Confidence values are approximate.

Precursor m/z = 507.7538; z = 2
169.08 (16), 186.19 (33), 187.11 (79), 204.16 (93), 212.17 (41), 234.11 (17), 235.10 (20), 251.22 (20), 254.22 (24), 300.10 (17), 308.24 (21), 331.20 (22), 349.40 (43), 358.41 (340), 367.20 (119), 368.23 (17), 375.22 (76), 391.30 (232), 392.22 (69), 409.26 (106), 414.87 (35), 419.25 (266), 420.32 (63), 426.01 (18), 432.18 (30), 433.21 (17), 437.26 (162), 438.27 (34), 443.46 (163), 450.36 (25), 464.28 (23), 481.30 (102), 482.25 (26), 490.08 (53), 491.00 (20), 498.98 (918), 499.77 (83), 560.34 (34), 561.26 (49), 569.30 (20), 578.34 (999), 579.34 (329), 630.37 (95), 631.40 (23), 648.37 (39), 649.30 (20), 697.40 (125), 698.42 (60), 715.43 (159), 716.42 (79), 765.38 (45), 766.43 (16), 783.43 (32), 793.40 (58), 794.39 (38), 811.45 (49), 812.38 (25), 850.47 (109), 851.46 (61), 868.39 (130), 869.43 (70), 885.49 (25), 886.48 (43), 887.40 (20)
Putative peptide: EGIHPNYGK
Posterior probability: 99%
Modified residues: none; Share of listed intensity explained: 79%; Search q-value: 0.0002; Precursor neutral mass: 1013.493 Da
Matched peaks:
169.08 16 b2-H2O
186.19 33 y2-H2O
187.11 79 ?
204.16 93 y2
212.17 41 ?
234.11 17 ?
235.10 20 ?
251.22 20 ?
254.22 24 ?
300.10 17 ?
308.24 21 ?
331.20 22 ?
349.40 43 ?
358.41 340 y6++
367.20 119 y3
368.23 17 y3 iso1
375.22 76 ?
391.30 232 ?
392.22 69 ?
409.26 106 a4
414.87 35 y7++
419.25 266 b4-H2O
420.32 63 b4-H2O iso1
426.01 18 ?
432.18 30 ?
433.21 17 ?
437.26 162 b4
438.27 34 b4 iso1
443.46 163 y8++
450.36 25 ?
464.28 23 y4-NH3
481.30 102 y4
482.25 26 y4 iso1
490.08 53 ?
491.00 20 ?
498.98 918 precursor-H2O++
499.77 83 ?
560.34 34 y5-H2O
561.26 49 y5-NH3
569.30 20 ?
578.34 999 y5
579.34 329 y5 iso1
630.37 95 b6-H2O
631.40 23 ?
648.37 39 b6
649.30 20 b6 iso1
697.40 125 y6-H2O
698.42 60 ?
715.43 159 y6
716.42 79 y6 iso1
765.38 45 ?
766.43 16 ?
783.43 32 a7
793.40 58 b7-H2O
794.39 38 ?
811.45 49 ?
812.38 25 ?
850.47 109 b8-H2O
851.46 61 ?
868.39 130 b8
869.43 70 b8 iso1
885.49 25 y8
886.48 43 ?
887.40 20 ?

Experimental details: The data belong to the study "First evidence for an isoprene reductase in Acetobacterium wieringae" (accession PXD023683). Sample conditions: organism: enrichment culture (Acetobacterium wieringae and Comamonas sp.); material: cells; medium: H2/bicarbonate minimal medium; treatment: no isoprene; time: 10 days. The enzyme used for digestion was trypsin. The fragmentation method was HCD, and the measurements were made on Orbitrap Fusion Lumos. Low-resolution MS/MS; allow 0.5 m/z on fragment masses.